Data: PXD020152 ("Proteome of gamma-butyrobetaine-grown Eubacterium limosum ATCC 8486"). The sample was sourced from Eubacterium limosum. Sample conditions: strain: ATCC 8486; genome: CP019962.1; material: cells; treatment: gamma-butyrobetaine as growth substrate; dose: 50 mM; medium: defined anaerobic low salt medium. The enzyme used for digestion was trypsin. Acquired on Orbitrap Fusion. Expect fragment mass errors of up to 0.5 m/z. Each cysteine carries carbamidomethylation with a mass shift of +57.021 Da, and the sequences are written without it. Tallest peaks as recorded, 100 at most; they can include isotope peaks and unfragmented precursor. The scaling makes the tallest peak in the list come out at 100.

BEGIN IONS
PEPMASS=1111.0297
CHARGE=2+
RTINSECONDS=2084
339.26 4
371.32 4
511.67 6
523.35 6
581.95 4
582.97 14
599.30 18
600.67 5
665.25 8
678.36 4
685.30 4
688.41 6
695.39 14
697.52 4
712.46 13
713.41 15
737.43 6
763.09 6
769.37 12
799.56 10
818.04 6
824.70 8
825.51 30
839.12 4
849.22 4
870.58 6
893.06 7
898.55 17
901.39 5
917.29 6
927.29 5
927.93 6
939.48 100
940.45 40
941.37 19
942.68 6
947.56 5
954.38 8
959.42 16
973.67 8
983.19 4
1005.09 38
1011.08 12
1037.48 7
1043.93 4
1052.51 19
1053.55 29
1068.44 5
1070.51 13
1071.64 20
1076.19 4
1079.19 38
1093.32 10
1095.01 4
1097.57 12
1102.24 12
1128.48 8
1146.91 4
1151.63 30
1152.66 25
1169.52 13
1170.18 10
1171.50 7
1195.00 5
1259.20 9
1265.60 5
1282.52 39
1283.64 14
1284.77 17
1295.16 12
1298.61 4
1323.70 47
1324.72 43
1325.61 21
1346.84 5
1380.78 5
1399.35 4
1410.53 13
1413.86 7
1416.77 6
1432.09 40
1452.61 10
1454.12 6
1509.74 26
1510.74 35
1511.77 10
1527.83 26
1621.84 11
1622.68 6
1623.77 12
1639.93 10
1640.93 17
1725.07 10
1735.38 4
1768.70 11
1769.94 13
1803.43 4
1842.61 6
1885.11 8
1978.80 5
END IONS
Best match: VIQEELGEGDVIDEIEDYR (0.99)
Modified residues: none | Explained intensity: 47% | Order taken from the database: V1-I2, Q3-E5, G9-D10, D13-I15, E16-R19
Peak identities: y7 at 939.48 | y8 at 1052.51 | y9 at 1151.63 | y11 at 1323.70 | y12 at 1452.61 | y13 at 1509.74 | y17++ at 1005.09 | b5 at 599.30 | b6 at 712.46 | b7 at 769.37 | b8 at 898.55 | b10 at 1070.51 | b11 at 1169.52 | b12 at 1282.52 | b15 at 1639.93 | y5-NH3 at 678.36 | b10-NH3 at 1053.55 | b12-NH3 at 1265.60 | b13-NH3 at 1380.78 | b15-H2O at 1621.84 | a8 at 870.58 | y5 or b6-NH3 at 695.39 | p-H2O++ at 1102.24 | y7 13C at 940.45 | y9 13C at 1152.66 | b12 13C at 1283.64 | y11 13C at 1324.72 | b15-H2O 13C at 1622.68